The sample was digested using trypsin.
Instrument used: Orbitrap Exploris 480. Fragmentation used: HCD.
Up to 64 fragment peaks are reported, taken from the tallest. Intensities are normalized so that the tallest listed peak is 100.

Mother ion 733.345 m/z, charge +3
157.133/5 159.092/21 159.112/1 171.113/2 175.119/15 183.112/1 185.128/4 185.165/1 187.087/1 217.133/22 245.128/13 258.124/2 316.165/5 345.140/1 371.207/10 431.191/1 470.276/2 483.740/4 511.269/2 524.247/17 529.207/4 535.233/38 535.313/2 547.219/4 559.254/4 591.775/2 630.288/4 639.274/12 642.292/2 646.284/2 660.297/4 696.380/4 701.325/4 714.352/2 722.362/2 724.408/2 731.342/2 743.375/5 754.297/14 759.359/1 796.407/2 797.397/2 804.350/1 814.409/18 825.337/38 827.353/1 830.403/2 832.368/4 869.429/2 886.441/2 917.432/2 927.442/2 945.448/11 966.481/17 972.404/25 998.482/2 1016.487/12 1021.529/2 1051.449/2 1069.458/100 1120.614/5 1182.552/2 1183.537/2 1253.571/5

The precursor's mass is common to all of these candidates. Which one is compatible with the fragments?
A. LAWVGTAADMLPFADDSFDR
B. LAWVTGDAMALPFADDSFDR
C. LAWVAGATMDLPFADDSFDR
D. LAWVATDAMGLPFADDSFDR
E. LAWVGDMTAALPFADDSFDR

Answer: B

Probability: 0.99
Ion assignments:
175.119	y1+
524.247	y4+
639.274	y5+
754.297	y6+
825.337	y7+
972.404	y8+
1069.458	y9+
535.233	y9++
1182.552	y10+
591.775	y10++
1253.571	y11+
185.128	b2+
371.207	b3+
470.276	b4+
743.375	b7+
814.409	b8+
945.448	b9+
1016.487	b10+
1051.449	y9-H2O+
927.442	b9-H2O+
998.482	b10-H2O+
157.133	a2+
217.133	int(PF-CO)
245.128	int(PF)
258.124	int(AW)
316.165	int(PFA)
345.140	int(TGDA)
431.191	int(PFAD)
159.092	imm. W